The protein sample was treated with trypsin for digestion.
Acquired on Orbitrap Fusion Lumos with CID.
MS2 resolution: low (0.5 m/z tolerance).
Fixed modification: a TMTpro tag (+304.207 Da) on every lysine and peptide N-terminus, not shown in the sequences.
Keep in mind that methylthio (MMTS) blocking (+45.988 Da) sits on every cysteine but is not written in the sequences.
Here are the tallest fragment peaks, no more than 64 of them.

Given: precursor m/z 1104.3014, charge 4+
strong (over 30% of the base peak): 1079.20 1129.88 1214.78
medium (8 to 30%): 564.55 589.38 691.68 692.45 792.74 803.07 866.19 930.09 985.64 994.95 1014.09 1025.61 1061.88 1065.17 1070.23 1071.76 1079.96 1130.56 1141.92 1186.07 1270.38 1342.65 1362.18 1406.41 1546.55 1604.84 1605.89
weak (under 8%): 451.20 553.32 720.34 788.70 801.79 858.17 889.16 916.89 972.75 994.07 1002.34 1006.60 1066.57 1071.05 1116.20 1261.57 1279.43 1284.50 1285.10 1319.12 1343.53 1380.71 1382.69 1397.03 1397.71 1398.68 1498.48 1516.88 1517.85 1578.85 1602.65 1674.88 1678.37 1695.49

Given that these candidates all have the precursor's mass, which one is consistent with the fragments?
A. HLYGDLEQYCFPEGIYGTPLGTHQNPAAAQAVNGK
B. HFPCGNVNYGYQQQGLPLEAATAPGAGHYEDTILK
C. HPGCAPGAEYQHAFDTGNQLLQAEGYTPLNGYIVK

The answer is B.

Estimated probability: 99%
Fragment annotation:
m/z 451.20: y1
m/z 564.55: y2
m/z 1604.84: y12
m/z 803.07: y12++
m/z 889.16: y14++
m/z 1129.88: y19++
m/z 1186.07: y20++
m/z 1214.78: y21++
m/z 1342.65: y23++
m/z 1516.88: y26++
m/z 589.38: b2
m/z 1006.60: b6
m/z 553.32: b7++
m/z 1382.69: b9
m/z 720.34: b10++
m/z 1602.65: b11
m/z 866.19: b12++
m/z 930.09: b13++
m/z 994.07: b14++
m/z 1079.20: b16++
m/z 1605.89: y12 isotope